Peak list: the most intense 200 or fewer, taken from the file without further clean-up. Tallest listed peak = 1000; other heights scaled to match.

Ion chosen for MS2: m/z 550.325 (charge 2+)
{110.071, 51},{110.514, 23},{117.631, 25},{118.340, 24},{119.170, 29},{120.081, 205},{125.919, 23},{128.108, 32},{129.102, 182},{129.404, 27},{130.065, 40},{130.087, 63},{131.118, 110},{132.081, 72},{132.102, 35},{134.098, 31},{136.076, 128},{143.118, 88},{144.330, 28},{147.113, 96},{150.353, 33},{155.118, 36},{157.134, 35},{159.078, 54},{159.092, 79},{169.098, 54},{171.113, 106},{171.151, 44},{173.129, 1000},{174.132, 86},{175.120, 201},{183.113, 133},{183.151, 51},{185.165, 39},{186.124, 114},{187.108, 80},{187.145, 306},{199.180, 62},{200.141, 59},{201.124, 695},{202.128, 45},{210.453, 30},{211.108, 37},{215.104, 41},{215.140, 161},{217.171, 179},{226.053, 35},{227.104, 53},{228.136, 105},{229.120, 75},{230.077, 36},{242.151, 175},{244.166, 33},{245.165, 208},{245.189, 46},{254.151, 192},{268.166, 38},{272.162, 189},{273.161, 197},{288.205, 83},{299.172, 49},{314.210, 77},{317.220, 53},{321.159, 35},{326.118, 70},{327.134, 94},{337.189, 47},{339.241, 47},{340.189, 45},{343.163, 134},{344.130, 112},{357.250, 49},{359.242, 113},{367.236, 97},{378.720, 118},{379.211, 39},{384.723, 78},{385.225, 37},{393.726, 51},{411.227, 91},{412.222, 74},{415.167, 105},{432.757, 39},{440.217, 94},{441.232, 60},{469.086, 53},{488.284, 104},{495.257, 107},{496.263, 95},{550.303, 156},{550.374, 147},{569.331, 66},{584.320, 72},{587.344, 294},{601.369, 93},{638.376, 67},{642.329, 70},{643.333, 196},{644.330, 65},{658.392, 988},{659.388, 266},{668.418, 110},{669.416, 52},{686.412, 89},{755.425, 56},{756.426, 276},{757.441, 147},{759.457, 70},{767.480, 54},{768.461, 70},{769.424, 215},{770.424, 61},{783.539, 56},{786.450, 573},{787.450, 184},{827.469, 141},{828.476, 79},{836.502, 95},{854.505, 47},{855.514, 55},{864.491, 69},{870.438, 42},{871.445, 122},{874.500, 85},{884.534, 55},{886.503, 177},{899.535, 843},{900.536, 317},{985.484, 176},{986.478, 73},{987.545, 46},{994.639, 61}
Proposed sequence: TVLQGLEALR
Chance of being right: 0.99
Modified residues: none; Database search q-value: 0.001; Source protein: Kinesin light chain (Klc, P46824); Residues: 15-24; Protein's organism: Drosophila melanogaster; Residues the ladder does not order: T1-V2
Annotation:
175.120  y1
288.205  y2
359.242  y3
488.284  y4
601.369  y5
658.392  y6
786.450  y7
393.726  y7++
899.535  y8
201.124  b2
314.210  b3
769.424  y7-NH3
384.723  y7-H2O++
183.113  b2-H2O
173.129  a2
299.172  internal-LQG
174.132  a2 13C
202.128  b2 13C
385.225  y7-H2O++ 13C
770.424  y7-NH3 13C
787.450  y7 13C
900.536  y8 13C

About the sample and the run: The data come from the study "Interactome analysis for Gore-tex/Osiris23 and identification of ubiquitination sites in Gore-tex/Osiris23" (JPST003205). Derived from Drosophila melanogaster. Sample details: strain: Schneider 2 (S2) cells; material: cultured cells; medium: Sf-900II serum-free medium. For digestion, trypsin was used.